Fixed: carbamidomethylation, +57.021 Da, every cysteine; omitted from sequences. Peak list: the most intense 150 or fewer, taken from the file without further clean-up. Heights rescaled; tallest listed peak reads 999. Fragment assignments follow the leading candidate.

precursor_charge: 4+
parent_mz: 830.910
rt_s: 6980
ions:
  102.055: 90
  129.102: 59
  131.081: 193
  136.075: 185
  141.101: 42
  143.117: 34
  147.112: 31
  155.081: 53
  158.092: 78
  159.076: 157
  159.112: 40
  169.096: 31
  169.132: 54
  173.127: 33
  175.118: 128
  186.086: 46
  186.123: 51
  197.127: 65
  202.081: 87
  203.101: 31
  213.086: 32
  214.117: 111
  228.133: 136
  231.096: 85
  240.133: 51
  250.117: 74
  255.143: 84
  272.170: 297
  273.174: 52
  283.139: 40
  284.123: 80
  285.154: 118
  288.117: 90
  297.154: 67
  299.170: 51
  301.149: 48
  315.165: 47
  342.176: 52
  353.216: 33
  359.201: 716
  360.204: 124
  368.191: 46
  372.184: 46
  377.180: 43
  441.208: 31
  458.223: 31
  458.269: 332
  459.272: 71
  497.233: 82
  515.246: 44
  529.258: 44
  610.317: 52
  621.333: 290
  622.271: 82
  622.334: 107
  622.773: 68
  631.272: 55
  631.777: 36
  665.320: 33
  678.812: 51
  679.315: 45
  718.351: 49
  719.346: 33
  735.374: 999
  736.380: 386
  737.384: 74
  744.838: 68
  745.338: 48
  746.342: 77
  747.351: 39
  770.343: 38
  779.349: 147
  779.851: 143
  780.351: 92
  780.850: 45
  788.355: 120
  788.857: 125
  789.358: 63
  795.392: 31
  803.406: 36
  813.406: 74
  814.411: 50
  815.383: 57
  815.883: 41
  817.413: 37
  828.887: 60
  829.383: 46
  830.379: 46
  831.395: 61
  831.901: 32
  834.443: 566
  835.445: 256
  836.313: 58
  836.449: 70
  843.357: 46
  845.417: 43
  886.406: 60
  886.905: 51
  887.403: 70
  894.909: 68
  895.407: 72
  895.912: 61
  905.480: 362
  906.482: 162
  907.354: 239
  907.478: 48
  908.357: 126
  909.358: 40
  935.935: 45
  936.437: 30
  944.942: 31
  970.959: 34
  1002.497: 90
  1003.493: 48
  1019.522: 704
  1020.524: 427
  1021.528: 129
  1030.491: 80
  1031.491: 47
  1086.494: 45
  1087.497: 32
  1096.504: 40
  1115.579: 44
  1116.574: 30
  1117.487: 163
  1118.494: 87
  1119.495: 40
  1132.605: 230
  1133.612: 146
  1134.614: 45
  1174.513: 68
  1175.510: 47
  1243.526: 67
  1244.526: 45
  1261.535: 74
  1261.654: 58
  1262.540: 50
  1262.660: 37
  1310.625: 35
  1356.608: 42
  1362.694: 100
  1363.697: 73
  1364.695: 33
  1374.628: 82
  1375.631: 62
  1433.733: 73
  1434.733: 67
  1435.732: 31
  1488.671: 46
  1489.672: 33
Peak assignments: y1 +R at 175.118, y2 +P at 272.170, y3 +S at 359.201, y4 +V at 458.269, y5 +Y at 621.333, y6 +N at 735.374, y6++ at 368.191, y7 +V at 834.443, y8 +A at 905.480, y9 +N at 1019.522, y10 +I at 1132.605, y11 +E at 1261.654, y12 +T at 1362.694, y13 +A at 1433.733, b2 +SA at 159.076, b3 +E at 288.117, b7 at 836.313, b8 +A at 907.354, b10 +PL at 1117.487, b11 +G at 1174.513, b12 +S at 1261.535, b12++ at 631.272, b13 +L at 1374.628, b14 +N at 1488.671, b14++ at 744.838, b15++ +S at 788.355, b18++ +VGG at 894.909, b21++ +VAT at 1030.491, y1-NH3 at 158.092, y2-NH3 at 255.143, y3-NH3 at 342.176, y6-NH3 at 718.351, y7-NH3 at 817.413, y9-NH3 at 1002.497, y10-NH3 at 1115.579, b8-CH4SO at 843.357, b12-H2O at 1243.526, b12-H2O++ at 622.271, b13-CH4SO at 1310.625, b13-H2O at 1356.608, b13-H2O++ at 678.812, b15-H2O++ at 779.349, b16-H2O++ at 828.887, b19-NH3++ at 935.935, b20-H2O++ at 970.959, b22-NH3++ at 1086.494, a2 at 131.081, internal-AP-CO at 141.101, internal-AP at 169.096, internal-NA at 186.086, internal-VN-CO at 186.123, internal-NS at 202.081, internal-TE-CO at 203.101, internal-TE-H2O at 213.086, internal-VN at 214.117, internal-LN at 228.133, internal-TE at 231.096, internal-NSV-H2O at 283.139, internal-NAV at 285.154, internal-SLN-H2O at 297.154, internal-INA at 299.170, internal-NSV at 301.149, internal-SLN at 315.165, internal-GSLN at 372.184, internal-VNY at 377.180, internal-TEIN at 458.223, Imm-E at 102.055, Imm-Y at 136.075, y2 13C at 273.174, y3 13C at 360.204, y4 13C at 459.272, y5 13C at 622.334, b12-H2O++ 13C at 622.773, b12++ 13C at 631.777, b13-H2O++ 13C at 679.315, y6 13C at 736.380, y6 13C2 at 737.384, b14++ 13C at 745.338, b15-H2O++ 13C at 779.851, b15-H2O++ 13C2 at 780.351, b15-H2O++ 13C3 at 780.850, b15++ 13C at 788.857, b15++ 13C2 at 789.358, b16-H2O++ 13C at 829.383, y7 13C at 835.445, y7 13C2 at 836.449, b18++ 13C at 895.407, b18++ 13C2 at 895.912, y8 13C at 906.482, y8 13C2 at 907.478, b8 13C at 908.357, b8 13C2 at 909.358, b19-NH3++ 13C at 936.437, y9-NH3 13C at 1003.493, y9 13C at 1020.524, y9 13C2 at 1021.528, y10-NH3 13C at 1116.574, b10 13C at 1118.494, b10 13C2 at 1119.495, y10 13C at 1133.612, y10 13C2 at 1134.614, b11 13C at 1175.510, b12-H2O 13C at 1244.526, b12 13C at 1262.540, y11 13C at 1262.660, y12 13C at 1363.697, y12 13C2 at 1364.695, b13 13C at 1375.631, y13 13C at 1434.733, y13 13C2 at 1435.732, b14 13C at 1489.672
Putative peptide: SAEYM[+15.9949]THAPLGSLNSVGGVATEINAVNYVSPR 0.99
PTMs: oxidation on M5 | Formula: C143H226N40O49S | Explained intensity: 87% | Bonds covered: 24 of 31

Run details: Sample details: organism: Arabidopsis thaliana; strain: Col-0; material: purified chloroplasts from rosette leaves; time: about 9 weeks after sowing; medium: potting mix, short day (10 h light); extract: PreOmics iST lysis, S-trap tryptic digest. Protein digestion was performed with trypsin. Tandem mass spectra were obtained on Q Exactive HF by means of HCD fragmentation.